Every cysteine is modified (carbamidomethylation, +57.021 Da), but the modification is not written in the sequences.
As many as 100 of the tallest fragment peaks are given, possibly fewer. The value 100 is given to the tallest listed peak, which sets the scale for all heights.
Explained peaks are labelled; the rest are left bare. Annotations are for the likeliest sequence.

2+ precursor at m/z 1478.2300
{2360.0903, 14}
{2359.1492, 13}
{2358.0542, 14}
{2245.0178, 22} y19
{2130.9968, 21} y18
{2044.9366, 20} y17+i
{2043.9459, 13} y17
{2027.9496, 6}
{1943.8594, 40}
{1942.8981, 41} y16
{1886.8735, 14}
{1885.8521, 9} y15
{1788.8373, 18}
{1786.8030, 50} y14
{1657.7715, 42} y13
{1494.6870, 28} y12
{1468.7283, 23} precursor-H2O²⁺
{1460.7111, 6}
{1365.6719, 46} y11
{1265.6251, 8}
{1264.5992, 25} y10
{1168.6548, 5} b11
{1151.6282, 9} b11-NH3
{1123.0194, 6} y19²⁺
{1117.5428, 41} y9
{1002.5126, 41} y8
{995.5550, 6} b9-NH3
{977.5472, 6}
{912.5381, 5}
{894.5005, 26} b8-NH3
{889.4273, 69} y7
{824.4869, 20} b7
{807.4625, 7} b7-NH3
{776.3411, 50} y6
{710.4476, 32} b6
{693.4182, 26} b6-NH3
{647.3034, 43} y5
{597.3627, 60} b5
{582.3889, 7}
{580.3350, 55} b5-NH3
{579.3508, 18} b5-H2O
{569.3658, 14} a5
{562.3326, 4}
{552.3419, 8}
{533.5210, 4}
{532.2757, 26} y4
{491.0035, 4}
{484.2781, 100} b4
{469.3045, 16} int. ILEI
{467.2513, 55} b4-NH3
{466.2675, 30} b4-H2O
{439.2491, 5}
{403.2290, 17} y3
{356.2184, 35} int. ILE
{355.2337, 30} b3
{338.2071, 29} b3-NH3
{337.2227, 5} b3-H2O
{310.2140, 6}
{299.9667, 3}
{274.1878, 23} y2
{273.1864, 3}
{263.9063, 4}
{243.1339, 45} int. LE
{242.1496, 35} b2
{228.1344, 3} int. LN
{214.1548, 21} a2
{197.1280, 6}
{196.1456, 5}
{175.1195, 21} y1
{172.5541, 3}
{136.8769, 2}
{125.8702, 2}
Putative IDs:
1) QILEILNSTGVEYETFDILEDEEVR via the M+1 peak, probability 90%
Theoretical neutral mass: 2953.4444 Da; Share of listed intensity explained: 87%; Bonds covered: 23 of 24; From protein: Glutaredoxin-3 (GLRX3, O76003); Organism: Homo sapiens; Order not shown by the fragments: Q1-I2

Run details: The origin of the sample is Homo sapiens. The digestion used trypsin. Fragmentation by HCD.